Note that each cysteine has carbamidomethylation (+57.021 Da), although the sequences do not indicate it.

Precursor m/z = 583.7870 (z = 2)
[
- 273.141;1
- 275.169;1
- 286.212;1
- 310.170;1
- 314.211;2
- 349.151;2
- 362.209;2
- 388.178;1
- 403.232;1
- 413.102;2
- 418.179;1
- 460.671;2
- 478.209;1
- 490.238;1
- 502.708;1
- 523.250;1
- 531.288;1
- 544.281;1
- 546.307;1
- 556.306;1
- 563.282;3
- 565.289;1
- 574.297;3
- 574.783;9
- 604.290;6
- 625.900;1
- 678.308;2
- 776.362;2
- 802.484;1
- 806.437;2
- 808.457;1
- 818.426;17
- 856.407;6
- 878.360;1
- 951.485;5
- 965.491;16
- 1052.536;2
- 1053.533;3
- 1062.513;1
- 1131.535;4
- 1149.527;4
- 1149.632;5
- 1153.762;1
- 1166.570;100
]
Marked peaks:
y2+: 275.169
y5+: 604.290
y6+: 818.426
y7+: 965.491
y8+: 1052.536
b3+: 349.151
b4+: 563.282
b5+: 678.308
b4-H2O++: 273.141
precursor-H2O++: 574.783
precursor+: 1166.570
Top candidate: NSFK[hydroxyisobutyryl]DVDQK (90%)
PTMs: hydroxyisobutyrylation on K4; Calculated monoisotopic mass: 1165.5615 Da; Precursor mass error: -1.8 ppm; Matched intensity: 72%; Cleavages seen: 6 of 8; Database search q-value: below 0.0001; Observed mass: 1165.559 Da; Order taken from the database: V6-D7, Q8-K9

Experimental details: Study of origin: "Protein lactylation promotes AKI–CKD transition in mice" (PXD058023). The sample was prepared from Mus musculus. The digesting enzyme was trypsin. Instrument | timsTOF Pro. Peaks come from MaxQuant's processed lists, in which most multiply charged fragments are given as 1+.